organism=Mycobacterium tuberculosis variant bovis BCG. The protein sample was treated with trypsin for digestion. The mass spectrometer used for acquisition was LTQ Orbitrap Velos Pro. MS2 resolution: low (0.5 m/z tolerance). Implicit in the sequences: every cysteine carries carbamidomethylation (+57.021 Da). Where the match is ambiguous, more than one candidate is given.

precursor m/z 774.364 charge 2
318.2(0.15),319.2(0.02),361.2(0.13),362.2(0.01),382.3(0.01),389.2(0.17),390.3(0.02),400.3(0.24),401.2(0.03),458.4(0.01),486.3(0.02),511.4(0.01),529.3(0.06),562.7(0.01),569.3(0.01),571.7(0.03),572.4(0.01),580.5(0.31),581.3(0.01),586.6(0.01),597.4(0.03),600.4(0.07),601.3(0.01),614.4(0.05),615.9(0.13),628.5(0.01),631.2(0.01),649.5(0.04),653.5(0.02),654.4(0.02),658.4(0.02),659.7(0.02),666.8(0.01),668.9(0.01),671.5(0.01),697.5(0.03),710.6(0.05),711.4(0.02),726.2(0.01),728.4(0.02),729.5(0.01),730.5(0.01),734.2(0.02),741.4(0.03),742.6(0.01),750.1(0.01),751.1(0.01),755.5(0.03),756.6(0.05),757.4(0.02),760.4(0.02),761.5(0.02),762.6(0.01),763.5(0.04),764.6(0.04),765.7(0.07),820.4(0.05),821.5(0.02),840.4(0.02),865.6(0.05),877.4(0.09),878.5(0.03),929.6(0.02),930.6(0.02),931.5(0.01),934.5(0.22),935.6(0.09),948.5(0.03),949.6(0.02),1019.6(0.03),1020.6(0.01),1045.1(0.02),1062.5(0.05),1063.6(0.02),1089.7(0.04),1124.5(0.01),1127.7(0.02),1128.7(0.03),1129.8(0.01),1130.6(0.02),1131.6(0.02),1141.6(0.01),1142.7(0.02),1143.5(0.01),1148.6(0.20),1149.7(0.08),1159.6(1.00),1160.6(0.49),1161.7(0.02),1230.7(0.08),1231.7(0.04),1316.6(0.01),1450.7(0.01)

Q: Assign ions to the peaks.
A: y4+ (400.3), y5+ +E (529.3), y6+ +A (600.4), y7+ +Y (763.5), y8+ +G (820.4), y9+ +G (877.4), y10+ +G (934.5), y11+ +Q (1062.5), y12+ +P (1159.6), y12++ (580.5), y13+ +A (1230.7), y13++ (615.9), y14++ +Y (697.5), b3+ +PGY (318.2), b4+ +A (389.2), b6+ +PQ (614.4), b8+ +GG (728.4), b10+ +GY (948.5), b11+ +A (1019.6), b12+ +E (1148.6), b6-NH3+ (597.4), b10-H2O+ (930.6), b12-H2O+ (1130.6), a4+ (361.2), b4+ M+1 (390.3), y4+ M+1 (401.2), y6+ M+1 (601.3), b8+ M+1 (729.5), y8+ M+1 (821.5), y9+ M+1 (878.5), b10-H2O+ M+1 (931.5), y10+ M+1 (935.6), b10+ M+1 (949.6), b11+ M+1 (1020.6), y11+ M+1 (1063.6), b12-H2O+ M+1 (1131.6), b12+ M+1 (1149.7), y12+ M+1 (1160.6), y13+ M+1 (1231.7)

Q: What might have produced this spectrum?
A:
  PGYAPQGGGYAEPAGR (confidence 0.99)